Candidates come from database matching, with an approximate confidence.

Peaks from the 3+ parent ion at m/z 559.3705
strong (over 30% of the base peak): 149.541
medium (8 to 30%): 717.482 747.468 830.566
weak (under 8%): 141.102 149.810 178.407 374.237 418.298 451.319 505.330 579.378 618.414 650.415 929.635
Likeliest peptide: (+304.21)-LSLVLVPAQK(+304.21)
Reliability: almost certain, 99%
Also possible: none found
PTMs: a TMTpro tag on the N-terminus and a TMTpro tag on K10
Theoretical neutral mass: 1675.0893 Da
Precursor error: +0.2 ppm
Share of listed intensity explained: 35%
Backbone bonds with an ion: 9 of 9
Protein: CUB domain-containing protein 1 (CDCP1, Q9H5V8)
Protein's organism: Homo sapiens
Precursor neutral mass: 1675.090 Da
Peak annotations: 451.319 [y1], 579.378 [y2], 650.415 [y3], 747.468 [y4], 374.237 [y4^2], 418.298 [b1], 505.330 [b2], 618.414 [b3], 717.482 [b4], 830.566 [b5], 929.635 [b6]

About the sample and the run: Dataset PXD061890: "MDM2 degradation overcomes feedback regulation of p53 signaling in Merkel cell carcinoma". Organism of origin: Homo sapiens. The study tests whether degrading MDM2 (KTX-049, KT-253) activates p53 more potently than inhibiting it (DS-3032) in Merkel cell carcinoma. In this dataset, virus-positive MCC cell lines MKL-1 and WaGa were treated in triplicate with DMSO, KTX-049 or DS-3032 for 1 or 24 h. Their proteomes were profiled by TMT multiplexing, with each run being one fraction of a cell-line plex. The proteins underwent trypsin digestion. Instrument and fragmentation method: Orbitrap Fusion Lumos, HCD.